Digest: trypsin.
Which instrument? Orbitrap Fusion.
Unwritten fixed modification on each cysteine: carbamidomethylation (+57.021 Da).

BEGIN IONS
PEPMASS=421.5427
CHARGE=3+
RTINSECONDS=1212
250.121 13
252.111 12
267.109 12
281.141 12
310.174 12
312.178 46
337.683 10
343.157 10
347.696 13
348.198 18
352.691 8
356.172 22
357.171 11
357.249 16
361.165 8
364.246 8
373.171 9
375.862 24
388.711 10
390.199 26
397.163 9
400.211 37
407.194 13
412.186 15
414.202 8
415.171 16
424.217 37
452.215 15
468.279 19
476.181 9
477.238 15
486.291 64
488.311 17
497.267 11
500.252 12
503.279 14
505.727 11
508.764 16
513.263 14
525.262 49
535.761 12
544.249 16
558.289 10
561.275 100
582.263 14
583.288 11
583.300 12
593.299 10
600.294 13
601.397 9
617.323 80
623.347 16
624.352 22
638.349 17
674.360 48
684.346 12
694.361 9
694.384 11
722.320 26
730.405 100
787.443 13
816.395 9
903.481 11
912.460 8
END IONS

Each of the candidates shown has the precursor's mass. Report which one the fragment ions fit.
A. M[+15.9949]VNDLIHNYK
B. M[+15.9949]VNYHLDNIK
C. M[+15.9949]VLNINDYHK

A, M[+15.9949]VNDLIHNYK.

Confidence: 99%
Peaks accounted for: 281.141 y4(2+), 310.174 y2, 337.683 y5(2+), 343.157 int(NDL), 400.211 parent-CH4SO(3+), 407.194 y3-NH3, 415.171 int(HNY), 424.217 y3, 476.181 b4, 500.252 y8-NH3(2+), 508.764 y8(2+), 525.262 b5-CH4SO, 544.249 y4-NH3, 558.289 y9(2+), 561.275 y4, 638.349 b6-CH4SO, 674.360 y5, 787.443 y6